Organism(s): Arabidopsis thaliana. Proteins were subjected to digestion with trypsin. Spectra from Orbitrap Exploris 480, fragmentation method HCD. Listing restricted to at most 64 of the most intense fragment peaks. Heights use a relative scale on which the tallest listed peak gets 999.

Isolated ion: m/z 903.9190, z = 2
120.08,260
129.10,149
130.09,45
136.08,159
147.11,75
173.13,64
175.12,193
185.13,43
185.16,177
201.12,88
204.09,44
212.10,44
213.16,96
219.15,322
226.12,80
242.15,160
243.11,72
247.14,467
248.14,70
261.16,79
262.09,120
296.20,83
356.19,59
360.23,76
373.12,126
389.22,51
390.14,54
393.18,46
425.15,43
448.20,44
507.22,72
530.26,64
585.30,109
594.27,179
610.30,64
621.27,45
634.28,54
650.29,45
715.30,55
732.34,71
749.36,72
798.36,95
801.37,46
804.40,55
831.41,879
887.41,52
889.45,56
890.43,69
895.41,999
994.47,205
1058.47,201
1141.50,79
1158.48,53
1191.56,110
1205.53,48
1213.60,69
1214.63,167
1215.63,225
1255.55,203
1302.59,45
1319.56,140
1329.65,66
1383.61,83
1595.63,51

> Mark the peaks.
895.41 y_9, 831.41 y_9-CH4SO, 247.14 b_2, 219.15 a_2, 120.08 imm. F, 994.47 y_10-CH4SO, 1255.55 y_12-CH4SO, 1058.47 y_10, 175.12 y_1, 594.27 y_6, 242.15 LQ internal, 136.08 imm. Y, 262.09 NM(+15.99) internal, 585.30 b_5-NH3, 798.36 y_8, 1383.61 y_13-CH4SO, 261.16 FL internal, 360.23 b_3, 749.36 b_6, 243.11 QN internal, 732.34 b_6-NH3, 356.19 LQN internal, 715.30 y_13-H2O++, 390.14 QNM(+15.99) internal, 389.22 FLQ internal, 448.20 y_9++, 425.15 NM(+15.99)Y internal

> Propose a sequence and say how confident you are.
VFLQNM(+15.99)YPGFSGAM(+15.99)GR
Confidence: 99%

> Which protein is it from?
Lectin-like protein (LLP, Q9LZF5), residues 240 to 255; number of other genes with the same peptide: 4.

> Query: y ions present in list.
y1, y6, y8, y9 and y10.

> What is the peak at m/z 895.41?
The ion y_9 accounts for m/z 895.41: the last 9 residues (PGFSGAMGR), charge 1+.